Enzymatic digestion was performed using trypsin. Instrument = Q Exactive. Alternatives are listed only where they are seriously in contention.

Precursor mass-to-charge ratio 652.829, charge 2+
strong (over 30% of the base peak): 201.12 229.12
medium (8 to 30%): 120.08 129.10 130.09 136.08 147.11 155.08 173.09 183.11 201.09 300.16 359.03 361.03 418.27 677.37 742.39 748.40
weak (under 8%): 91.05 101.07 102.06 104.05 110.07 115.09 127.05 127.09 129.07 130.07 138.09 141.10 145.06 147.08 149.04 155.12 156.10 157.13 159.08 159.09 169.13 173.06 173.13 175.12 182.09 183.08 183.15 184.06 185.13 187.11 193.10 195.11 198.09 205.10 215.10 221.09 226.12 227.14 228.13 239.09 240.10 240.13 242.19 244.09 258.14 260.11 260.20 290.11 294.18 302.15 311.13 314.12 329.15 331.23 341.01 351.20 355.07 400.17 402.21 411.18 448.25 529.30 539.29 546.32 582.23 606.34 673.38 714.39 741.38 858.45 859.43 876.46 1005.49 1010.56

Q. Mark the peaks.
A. 147.11: y1 +K | 260.20: y2 +L | 331.23: y3 +A | 418.27: y4 +S | 546.32: y5 +Q | 677.37: y6 +M | 748.40: y7 +A | 876.46: y8 +Q | 1005.49: y9 +E | 229.12: b2 +DL | 300.16: b3 +A | 129.10: y1-H2O | 130.09: y1-NH3 | 242.19: y2-H2O | 529.30: y5-NH3 | 858.45: y8-H2O | 859.43: y8-NH3 | 411.18: b4-H2O | 201.12: a2 | 157.13: int. LA-CO | 159.08: int. SA | 173.09: int. AE-CO | 183.08: int. AE-H2O | 185.13: int. LA | 201.09: int. AE | 260.11: int. MQ | 311.13: int. AEQ-H2O | 329.15: int. AEQ | 101.07: imm(Q) | 102.06: imm(E) | 104.05: imm(M)

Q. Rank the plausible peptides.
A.
* DLAEQAMQSALK (confidence 99%)

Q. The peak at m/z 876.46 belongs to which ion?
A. m/z: 876.46 | Ion: y8 | Description: the last 8 residues (QAMQSALK), charge 1+

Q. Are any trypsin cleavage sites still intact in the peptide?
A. No missed sites.